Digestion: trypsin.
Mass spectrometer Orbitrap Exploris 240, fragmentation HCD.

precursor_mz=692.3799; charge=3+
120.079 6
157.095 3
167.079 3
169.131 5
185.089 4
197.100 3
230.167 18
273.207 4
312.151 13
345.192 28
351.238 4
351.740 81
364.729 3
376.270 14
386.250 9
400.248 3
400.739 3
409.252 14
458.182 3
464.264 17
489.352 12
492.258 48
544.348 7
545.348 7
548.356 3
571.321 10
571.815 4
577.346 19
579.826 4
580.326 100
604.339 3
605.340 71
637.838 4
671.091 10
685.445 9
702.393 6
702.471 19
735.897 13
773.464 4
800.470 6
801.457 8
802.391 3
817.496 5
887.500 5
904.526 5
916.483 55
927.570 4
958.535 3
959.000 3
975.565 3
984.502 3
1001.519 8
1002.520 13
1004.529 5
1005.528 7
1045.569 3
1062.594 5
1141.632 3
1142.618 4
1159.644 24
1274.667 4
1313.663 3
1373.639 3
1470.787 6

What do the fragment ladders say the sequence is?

The precursor ion (m/z 692.3799, charge 3+) has a neutral mass of 2074.118 Da.

Take water plus a proton (19.018) as the start and read the y series from the C-terminus:
y1 376.270: +357.252 = K(+229.16)
y2 489.352: +113.082 = L/I
y4 702.471: +213.119 = a gap consistent with G + R, or N + V
y5 817.496: +115.025 = perhaps D
y6 904.526: +87.030 = S
y7 975.565: +71.039 = A
y8 1062.594: +87.029 = S
y9 1159.644: +97.050 = P
y10 1274.667: +115.023 = D
y12 1470.787: +196.120 = a gap consistent with P + V
Remainder from the last y ion to MH+: 604.34 = a gap (residues unknown)

Here is the b series, read from the N-terminus and starting from a proton (1.007):
b1 345.192: +344.185 = D with the terminal +229.16
b2 492.258: +147.066 = F
b3 605.340: +113.082 = L/I
b4 702.393: +97.053 = P
b5 801.457: +99.064 = V
b6 916.483: +115.026 = D

Sequence with mass gaps: [TMT6plex]-DFLPVDPSAS<gap 115.025><gap 213.119>LK[TMT6plex]. Any L could be I.

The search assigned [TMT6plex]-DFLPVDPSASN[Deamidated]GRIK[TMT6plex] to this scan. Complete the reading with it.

115.025 = N[Deamidated] (calculated 115.027)
213.119 = GR (calculated 213.123)
Peptide mass: 2074.146 Da (calculated).

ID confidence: 99%
Labelled peaks: immonium F 120.079, internal PS-CO 157.095, internal PS-H2O 167.079, internal PS 185.089, whole tag 230.167, internal PVD 312.151, b1 345.192, y4^2 351.740, y1 376.270, y5-NH3^2 400.739, y5^2 409.252, internal PSASN[Deamidated] 458.182, a2 464.264, y2 489.352, b2 492.258, y9-H2O^2 571.321, y9-NH3^2 571.815, a3 577.346, y9^2 580.326, b3 605.340, y10^2 637.838, y4-NH3 685.445, b4 702.393, y4 702.471, y12^2 735.897, a5 773.464, y5-NH3 800.470, b5 801.457, y5 817.496, y6-NH3 887.500, y6 904.526, b6 916.483, y7-NH3 958.535, y7 975.565, y8-NH3 1045.569, y8 1062.594, y9-H2O 1141.632, y9-NH3 1142.618, y9 1159.644, y10 1274.667, y12 1470.787